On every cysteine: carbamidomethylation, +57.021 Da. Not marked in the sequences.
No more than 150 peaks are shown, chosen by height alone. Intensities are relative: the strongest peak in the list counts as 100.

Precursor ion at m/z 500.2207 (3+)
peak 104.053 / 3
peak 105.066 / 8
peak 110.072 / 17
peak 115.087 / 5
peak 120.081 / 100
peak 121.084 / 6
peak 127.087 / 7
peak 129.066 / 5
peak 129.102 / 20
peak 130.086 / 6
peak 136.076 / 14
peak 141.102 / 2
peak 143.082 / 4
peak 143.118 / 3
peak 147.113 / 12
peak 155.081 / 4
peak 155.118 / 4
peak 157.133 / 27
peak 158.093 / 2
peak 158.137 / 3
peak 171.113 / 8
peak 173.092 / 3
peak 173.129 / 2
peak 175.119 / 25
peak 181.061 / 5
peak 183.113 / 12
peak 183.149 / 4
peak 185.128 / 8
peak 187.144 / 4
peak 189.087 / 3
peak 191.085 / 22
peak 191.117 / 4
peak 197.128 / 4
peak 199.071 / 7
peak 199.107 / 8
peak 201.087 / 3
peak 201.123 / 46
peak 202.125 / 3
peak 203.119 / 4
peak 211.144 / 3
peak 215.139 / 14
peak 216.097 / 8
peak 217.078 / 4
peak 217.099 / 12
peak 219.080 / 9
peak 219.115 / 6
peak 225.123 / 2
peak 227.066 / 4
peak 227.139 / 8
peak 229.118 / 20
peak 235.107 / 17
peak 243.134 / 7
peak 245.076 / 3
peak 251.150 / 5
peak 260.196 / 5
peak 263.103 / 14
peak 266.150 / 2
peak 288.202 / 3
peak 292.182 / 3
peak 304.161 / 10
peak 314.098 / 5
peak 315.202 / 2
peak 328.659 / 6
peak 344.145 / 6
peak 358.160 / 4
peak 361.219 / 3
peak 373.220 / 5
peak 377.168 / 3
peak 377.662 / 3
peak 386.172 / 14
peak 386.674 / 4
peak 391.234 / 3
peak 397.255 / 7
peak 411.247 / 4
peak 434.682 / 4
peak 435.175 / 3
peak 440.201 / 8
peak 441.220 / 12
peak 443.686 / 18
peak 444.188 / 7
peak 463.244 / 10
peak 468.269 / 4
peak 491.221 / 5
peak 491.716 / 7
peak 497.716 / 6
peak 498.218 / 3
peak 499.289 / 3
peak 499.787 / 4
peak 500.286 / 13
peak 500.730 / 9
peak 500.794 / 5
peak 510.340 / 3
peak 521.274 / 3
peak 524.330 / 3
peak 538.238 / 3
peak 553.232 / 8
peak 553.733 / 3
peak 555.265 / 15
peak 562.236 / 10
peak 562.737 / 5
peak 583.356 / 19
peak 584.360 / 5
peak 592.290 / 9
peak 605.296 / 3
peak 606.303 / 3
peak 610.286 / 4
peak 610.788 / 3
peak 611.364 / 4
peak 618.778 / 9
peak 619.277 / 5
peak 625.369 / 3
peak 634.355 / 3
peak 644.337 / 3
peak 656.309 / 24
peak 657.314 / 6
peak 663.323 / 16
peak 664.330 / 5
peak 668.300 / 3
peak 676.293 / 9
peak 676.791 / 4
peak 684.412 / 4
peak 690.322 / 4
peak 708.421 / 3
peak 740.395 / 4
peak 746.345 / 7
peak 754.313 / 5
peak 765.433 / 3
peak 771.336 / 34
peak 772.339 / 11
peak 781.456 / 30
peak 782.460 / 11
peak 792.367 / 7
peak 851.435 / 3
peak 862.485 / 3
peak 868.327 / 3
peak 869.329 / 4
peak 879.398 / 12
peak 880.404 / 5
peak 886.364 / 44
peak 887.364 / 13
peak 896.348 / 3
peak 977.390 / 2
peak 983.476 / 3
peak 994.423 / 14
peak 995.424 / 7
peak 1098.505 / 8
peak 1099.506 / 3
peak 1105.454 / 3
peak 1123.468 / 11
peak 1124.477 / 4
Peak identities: imm(F) at 120.081, imm(F) 13C at 121.084, y1-H2O at 129.102, y1-NH3 at 130.086, y1 at 147.113, a2 at 235.107, b2 at 263.103, internal DIE at 358.160, y7++ at 440.201, y3 at 463.244, y8++ at 497.716, y8++ 13C at 498.218, y9-H2O++ at 553.232, y9-H2O++ 13C at 553.733, y9++ at 562.236, y9++ 13C at 562.737, y4 at 592.290, y10++ at 618.778, y10++ 13C at 619.277, y5 at 663.323, y5 13C at 664.330, y11++ at 676.293, y11++ 13C at 676.791, y6 at 792.367, y7 at 879.398, y7 13C at 880.404, y8-NH3 at 977.390, y8 at 994.423, y8 13C at 995.424, y9-H2O at 1105.454, y9 at 1123.468, y9 13C at 1124.477
Possible identities:
- FDIEDSEAECRK [0.99]
PTMs: only the fixed ones
Elemental formula: C61H95N17O25S
Monoisotopic mass: 1497.6406 Da
Bond coverage: 10 of 11
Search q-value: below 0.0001
Protein match: Microtubule-actin cross-linking factor 1, isoforms 1/2/3/4 (Macf1, Q9QXZ0)
Residues: 5138-5149
Residues the ladder does not order: C10-R11

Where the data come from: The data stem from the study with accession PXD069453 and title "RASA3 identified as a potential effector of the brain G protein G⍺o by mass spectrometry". The sample was sourced from Mus musculus. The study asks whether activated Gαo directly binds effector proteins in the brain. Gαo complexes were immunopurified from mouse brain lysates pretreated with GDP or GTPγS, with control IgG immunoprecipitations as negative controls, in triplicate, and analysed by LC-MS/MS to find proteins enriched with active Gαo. Sample details: material: whole brain lysate immunoprecipitate; treatment: anti-Gαo IP, GTPγS; dose: 100 µM nucleotide; extract: gel plug in-gel tryptic digest. For digestion, trypsin was used. The instrument in this experiment was Q Exactive Plus.